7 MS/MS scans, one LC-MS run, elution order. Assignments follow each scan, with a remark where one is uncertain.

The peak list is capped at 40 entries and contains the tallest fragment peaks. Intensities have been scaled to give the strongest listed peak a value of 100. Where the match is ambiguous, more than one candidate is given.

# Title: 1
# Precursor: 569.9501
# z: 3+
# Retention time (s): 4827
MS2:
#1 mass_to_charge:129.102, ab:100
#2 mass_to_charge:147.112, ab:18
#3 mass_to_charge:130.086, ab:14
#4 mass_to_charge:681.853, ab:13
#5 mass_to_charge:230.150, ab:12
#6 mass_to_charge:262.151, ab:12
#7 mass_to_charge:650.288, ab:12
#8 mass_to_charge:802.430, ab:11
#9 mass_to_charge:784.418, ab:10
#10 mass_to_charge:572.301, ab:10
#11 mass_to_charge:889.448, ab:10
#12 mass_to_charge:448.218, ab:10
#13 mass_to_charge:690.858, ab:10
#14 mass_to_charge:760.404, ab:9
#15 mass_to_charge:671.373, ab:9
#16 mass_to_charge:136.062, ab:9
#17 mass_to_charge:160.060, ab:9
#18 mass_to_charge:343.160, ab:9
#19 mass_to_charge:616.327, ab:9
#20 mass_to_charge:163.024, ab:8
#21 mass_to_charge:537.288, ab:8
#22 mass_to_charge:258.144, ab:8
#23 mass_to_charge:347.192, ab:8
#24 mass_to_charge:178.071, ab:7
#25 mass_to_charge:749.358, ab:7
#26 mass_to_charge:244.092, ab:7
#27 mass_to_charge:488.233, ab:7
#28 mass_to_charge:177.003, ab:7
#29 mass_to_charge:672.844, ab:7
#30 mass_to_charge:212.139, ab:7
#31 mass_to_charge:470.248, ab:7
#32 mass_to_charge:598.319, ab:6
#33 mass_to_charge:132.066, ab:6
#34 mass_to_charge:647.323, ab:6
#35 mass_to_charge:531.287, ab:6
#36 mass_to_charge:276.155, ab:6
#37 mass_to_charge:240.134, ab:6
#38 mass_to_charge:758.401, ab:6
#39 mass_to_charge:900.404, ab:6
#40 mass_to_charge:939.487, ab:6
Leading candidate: TKENVVHSVT(ph)SVAEK
Assignment confidence: 0.60
Next best: TKENVVHS(ph)VTSVAEK (0.25); TKENVVHSVTS(ph)VAEK (0.10)
Precursor neutral mass: 1706.828 Da
Explained peaks, assuming the first: y_1-H2O+ at 129.10; y_1+ at 147.11; y_1-NH3+ at 130.09; b_2+ at 230.15; y_8-H3PO4+ at 802.43; b_5+ at 572.30; y_13-H3PO4++ at 690.86; b_6+ at 671.37; int ENV at 343.16; y_6-H3PO4+ at 616.33; prec-H3PO4+++ at 537.29; y_2-H2O+ at 258.14; y_3+ at 347.19; b_2-H2O+ at 212.14; y_9-H3PO4++ at 470.25; y_2+ at 276.16; y_8+ at 900.40; y_9-H3PO4+ at 939.49

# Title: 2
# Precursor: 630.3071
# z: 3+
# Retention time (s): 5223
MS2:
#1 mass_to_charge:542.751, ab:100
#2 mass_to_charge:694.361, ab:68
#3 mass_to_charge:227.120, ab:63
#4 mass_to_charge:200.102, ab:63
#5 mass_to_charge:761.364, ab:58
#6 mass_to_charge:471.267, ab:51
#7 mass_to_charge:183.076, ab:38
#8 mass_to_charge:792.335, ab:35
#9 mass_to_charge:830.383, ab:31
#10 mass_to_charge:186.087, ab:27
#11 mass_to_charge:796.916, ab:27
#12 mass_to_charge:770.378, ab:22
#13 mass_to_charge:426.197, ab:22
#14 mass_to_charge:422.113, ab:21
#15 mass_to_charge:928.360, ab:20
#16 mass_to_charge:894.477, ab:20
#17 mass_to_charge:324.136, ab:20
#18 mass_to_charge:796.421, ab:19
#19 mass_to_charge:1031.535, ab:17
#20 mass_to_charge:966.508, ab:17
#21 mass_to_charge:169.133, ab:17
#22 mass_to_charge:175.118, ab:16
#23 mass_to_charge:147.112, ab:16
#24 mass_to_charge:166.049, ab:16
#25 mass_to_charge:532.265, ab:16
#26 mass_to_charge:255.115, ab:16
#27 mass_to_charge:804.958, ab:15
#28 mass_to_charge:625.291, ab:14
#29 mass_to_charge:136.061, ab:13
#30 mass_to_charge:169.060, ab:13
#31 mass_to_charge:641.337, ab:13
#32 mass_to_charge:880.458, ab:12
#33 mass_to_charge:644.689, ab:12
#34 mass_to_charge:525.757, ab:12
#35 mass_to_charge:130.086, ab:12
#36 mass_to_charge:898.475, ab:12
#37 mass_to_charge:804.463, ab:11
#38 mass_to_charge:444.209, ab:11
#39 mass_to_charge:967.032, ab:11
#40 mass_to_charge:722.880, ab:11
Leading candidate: AQFSVAGVHTVPGS(ph)PQAR
Assignment confidence: 0.90
Modifications: phosphorylation on S14; Share of listed intensity explained: 36%; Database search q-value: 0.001; Precursor neutral mass: 1887.899 Da
Explained peaks: y_7-H3PO4+ at 694.36; b_2+ at 200.10; y_4+ at 471.27; b_2-NH3+ at 183.08; y_7+ at 792.34; y_16-H3PO4++ isotope at 796.92; y_9-H3PO4+ at 894.48; y_16-H3PO4++ at 796.42; y_10-H3PO4+ at 1031.54; y_1+ at 175.12; y_15-H3PO4++ at 722.88

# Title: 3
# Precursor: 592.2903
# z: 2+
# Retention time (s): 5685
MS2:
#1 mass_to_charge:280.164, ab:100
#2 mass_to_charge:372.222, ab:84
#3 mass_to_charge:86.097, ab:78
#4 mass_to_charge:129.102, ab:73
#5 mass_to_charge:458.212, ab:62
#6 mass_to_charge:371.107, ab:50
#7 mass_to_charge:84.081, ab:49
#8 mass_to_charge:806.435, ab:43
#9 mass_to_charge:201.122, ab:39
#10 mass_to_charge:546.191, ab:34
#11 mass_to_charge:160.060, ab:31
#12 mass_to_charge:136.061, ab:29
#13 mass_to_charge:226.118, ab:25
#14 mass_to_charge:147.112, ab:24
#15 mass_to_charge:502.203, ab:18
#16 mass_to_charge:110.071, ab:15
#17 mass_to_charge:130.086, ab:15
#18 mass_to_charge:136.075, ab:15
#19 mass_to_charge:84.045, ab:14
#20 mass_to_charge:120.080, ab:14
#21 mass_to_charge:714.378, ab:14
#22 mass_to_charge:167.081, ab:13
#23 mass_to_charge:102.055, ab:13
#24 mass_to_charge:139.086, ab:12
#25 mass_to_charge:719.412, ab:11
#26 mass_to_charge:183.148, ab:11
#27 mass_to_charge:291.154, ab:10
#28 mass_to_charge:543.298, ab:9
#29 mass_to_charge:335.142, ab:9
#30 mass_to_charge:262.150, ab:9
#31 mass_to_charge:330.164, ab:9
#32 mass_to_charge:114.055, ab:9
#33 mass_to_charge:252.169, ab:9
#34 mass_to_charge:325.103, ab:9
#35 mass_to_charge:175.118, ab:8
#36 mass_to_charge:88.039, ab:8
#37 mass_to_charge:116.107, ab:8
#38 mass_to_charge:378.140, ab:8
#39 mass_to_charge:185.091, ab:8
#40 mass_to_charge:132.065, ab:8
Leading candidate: S(ph)PLSTFVPQK
Assignment confidence: 0.99
Modifications: phosphorylation on S1; Share of listed intensity explained: 61%; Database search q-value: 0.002; Protein: Protocadherin 9 (PCDH9, F6WDU9); Protein's organism: Macaca mulatta; Precursor neutral mass: 1182.566 Da
Explained peaks: b_3-H3PO4+ at 280.16; y_3+ at 372.22; immonium L/I at 86.10; y_1-H2O+ at 129.10; immonium K-NH3 at 84.08; y_7+ at 806.44; int LS at 201.12; int PQ at 226.12; y_1+ at 147.11; y_1-NH3+ at 130.09; immonium Q-NH3 at 84.05; immonium F at 120.08; b_7-H3PO4+ at 714.38; b_2-H3PO4+ at 167.08; y_6+ at 719.41; prec-H3PO4++ at 543.30; b_3+ at 378.14

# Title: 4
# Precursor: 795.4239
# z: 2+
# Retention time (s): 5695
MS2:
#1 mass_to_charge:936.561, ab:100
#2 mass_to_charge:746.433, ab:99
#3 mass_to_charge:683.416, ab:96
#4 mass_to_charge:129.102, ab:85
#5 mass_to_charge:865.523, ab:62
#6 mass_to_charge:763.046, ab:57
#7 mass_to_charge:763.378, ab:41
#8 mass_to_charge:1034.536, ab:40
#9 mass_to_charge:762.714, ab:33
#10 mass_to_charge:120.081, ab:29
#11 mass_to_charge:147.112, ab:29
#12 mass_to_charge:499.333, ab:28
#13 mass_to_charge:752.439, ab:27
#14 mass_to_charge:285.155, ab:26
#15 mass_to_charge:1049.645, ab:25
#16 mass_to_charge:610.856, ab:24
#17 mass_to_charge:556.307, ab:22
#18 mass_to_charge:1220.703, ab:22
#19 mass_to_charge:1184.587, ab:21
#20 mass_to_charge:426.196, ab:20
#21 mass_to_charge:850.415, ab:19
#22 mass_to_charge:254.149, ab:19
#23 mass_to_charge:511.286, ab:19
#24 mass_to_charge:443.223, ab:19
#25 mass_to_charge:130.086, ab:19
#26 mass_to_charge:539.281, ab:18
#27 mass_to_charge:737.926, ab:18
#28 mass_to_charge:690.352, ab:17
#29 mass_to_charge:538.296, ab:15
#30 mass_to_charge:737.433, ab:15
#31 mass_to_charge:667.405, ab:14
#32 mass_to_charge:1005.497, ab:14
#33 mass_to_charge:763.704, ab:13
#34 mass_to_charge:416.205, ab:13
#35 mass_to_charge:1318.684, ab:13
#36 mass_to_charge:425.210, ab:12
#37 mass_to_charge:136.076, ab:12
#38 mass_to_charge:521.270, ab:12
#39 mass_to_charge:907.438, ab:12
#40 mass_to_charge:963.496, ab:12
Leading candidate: ASIGNIALS(ph)PSPVRK
Assignment confidence: 0.90
Next best: ASIGNIALSPS(ph)PVRK (0.10)
Modifications: phosphorylation on S9; Share of listed intensity explained: 73%; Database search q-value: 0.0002; Precursor neutral mass: 1588.833 Da
Explained peaks, assuming the first: y_9-H3PO4+ at 936.56; prec-H3PO4++ at 746.43; y_6+ at 683.42; y_1-H2O+ at 129.10; y_8-H3PO4+ at 865.52; y_9+ at 1034.54; y_1+ at 147.11; y_4+ at 499.33; y_7-H3PO4+ at 752.44; int IGN at 285.16; y_10-H3PO4+ at 1049.65; y_12-H3PO4++ at 610.86; b_6+ at 556.31; y_12-H3PO4+ at 1220.70; b_5-NH3+ at 426.20; y_7+ at 850.42; b_3-H2O+ at 254.15; b_5+ at 443.22; y_1-NH3+ at 130.09; b_6-NH3+ at 539.28; b_6-H2O+ at 538.30; y_13-H3PO4++ at 667.41; y_12+ at 1318.68; b_5-H2O+ at 425.21; y_8+ at 963.50

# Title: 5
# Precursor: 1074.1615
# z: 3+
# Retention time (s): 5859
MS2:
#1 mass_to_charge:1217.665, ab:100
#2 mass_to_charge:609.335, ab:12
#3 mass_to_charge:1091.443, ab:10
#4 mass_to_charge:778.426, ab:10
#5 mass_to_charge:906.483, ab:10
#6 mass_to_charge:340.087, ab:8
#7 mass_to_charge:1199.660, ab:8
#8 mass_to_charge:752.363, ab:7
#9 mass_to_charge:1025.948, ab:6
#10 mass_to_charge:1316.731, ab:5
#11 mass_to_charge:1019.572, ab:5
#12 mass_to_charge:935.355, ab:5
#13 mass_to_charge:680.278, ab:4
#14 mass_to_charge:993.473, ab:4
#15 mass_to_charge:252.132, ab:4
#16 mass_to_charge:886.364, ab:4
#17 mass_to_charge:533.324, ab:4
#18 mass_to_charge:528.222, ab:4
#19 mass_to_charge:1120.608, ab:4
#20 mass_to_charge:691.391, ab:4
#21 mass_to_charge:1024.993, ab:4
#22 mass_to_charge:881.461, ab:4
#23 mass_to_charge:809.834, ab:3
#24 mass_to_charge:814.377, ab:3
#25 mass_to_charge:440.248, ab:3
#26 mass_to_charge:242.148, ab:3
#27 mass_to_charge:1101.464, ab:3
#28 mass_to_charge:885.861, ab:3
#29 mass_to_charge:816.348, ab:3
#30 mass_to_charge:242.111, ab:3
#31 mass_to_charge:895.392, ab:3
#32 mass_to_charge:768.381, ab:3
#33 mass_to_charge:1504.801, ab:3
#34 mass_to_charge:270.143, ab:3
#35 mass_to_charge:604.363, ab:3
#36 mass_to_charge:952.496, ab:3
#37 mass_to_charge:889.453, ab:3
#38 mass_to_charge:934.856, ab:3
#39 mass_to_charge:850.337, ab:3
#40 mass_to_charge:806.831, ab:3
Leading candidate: SAT(ph)PATDGRAT(ph)PATEESTVPTIQSSATLATK
Assignment confidence: 0.35
Next best: S(ph)ATPATDGRAT(ph)PATEESTVPTIQSSATLATK (0.35); S(ph)ATPAT(ph)DGRATPATEESTVPTIQSSATLATK (0.05); SAT(ph)PAT(ph)DGRATPATEESTVPTIQSSATLATK (0.05)
Protein: CaM kinase-like vesicle-associated protein (CAMKV, H9FZN0); Protein's organism: Macaca mulatta; Precursor neutral mass: 3219.463 Da
Explained peaks, assuming the first: y_12+ at 1217.67; y_12++ at 609.34; b_11-H3PO4+ at 1091.44; y_8+ at 778.43; y_9+ at 906.48; b_3+ at 340.09; y_12-H2O+ at 1199.66; y_13+ at 1316.73; y_10+ at 1019.57; int PAT-H2O at 252.13; y_5+ at 533.32; int PATEE at 528.22; y_11+ at 1120.61; y_7+ at 691.39; b_16-H3PO4++ at 809.83; int PTIQ at 440.25; int IQ at 242.15; b_3-H3PO4+ at 242.11; y_15+ at 1504.80; int PAT at 270.14; y_6+ at 604.36; y_9-NH3+ at 889.45

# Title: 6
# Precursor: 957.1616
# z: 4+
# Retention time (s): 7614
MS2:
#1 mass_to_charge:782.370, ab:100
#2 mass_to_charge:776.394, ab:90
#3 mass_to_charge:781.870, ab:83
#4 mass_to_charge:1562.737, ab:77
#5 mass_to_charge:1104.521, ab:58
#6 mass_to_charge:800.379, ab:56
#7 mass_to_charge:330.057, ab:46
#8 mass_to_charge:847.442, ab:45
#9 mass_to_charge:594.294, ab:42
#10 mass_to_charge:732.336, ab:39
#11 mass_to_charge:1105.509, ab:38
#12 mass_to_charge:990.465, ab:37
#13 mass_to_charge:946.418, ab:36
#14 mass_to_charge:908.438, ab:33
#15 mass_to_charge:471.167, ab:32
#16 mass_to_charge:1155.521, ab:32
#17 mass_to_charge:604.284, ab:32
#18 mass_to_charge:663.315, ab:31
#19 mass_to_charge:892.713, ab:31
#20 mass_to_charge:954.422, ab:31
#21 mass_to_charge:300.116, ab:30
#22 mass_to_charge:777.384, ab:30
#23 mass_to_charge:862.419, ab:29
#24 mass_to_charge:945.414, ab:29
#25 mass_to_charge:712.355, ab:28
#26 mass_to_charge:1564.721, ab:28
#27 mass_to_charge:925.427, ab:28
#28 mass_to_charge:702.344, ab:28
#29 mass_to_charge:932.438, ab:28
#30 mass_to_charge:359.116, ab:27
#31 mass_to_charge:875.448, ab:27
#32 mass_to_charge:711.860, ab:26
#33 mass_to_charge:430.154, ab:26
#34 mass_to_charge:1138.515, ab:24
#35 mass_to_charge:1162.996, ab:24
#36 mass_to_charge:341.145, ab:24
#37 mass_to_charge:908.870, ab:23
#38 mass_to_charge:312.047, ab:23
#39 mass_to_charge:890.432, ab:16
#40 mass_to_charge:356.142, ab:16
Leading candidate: ASAGHAVS(ph)IAQDDAGADDWETDPDFVNDVSEKEQR
Assignment confidence: 0.55
Precursor neutral mass: 3824.617 Da
Explained peaks: y_13++ isotope at 782.37; y_6+ at 776.39; y_13++ at 781.87; y_13+ at 1562.74; y_9+ at 1104.52; b_10-H3PO4+ at 847.44; b_7+ at 594.29; y_8+ at 990.47; b_8-H3PO4+ at 663.32; y_16++ at 954.42; b_10+ at 945.41; int QDD at 359.12; y_7+ at 875.45; int AQDD at 430.15

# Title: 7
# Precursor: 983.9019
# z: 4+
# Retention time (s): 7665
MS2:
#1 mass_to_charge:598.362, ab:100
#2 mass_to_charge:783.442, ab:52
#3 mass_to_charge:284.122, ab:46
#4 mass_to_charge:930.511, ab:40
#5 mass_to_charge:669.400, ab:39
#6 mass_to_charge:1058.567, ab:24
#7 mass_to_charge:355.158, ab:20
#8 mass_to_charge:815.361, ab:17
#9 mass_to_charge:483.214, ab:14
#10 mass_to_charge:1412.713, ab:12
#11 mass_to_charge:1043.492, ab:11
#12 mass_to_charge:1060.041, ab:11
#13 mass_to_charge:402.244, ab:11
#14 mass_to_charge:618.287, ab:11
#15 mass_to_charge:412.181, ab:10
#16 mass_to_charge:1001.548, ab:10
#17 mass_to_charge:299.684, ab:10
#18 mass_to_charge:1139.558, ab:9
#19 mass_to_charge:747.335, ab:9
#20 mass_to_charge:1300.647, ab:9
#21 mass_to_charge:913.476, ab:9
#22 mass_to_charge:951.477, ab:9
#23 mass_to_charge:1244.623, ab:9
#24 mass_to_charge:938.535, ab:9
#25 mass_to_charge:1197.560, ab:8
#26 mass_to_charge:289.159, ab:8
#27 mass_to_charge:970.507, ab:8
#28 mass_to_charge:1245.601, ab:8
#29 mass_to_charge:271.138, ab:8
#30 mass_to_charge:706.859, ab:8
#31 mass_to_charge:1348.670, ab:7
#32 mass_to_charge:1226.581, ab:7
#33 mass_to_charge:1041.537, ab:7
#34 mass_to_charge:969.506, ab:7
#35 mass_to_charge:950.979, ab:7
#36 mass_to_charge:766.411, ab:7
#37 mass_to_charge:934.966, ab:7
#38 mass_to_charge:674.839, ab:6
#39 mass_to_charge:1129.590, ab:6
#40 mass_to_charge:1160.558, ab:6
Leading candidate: GVNFAEEPMHS(ph)DS(ph)EDGEEEEAAPADAGAFNAPVINR
Assignment confidence: 0.90
Modifications: phosphorylation on S11 and phosphorylation on S13; Share of listed intensity explained: 76%; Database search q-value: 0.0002; Protein: Protein kinase cAMP-dependent type II regulatory subunit beta (PRKAR2B, F6Q503); Protein's organism: Macaca mulatta; Precursor neutral mass: 3931.578 Da
Explained peaks: y_5+ at 598.36; y_7+ at 783.44; int PAD at 284.12; y_8+ at 930.51; y_6+ at 669.40; y_10+ at 1058.57; int APAD at 355.16; int PADAGA at 483.21; y_14+ at 1412.71; y_3+ at 402.24; b_6+ at 618.29; int PADAG at 412.18; y_9+ at 1001.55; y_5++ at 299.68; b_7+ at 747.34; y_8-NH3+ at 913.48; y_12+ at 1244.62; y_2+ at 289.16; b_3+ at 271.14; y_14++ at 706.86; y_10-NH3+ at 1041.54; y_7-NH3+ at 766.41; y_11+ at 1129.59

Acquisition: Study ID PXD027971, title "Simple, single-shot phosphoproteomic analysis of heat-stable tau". Species in the dataset: Macaca mulatta and Rattus norvegicus. Conditions of this sample: material: dorsolateral prefrontal cortex; time: 25.3 years of age; age group: aged; extract: heat-stable fraction, TiO2 phosphopeptide enrichment. Digestion protease: trypsin. The instrument used was Q Exactive.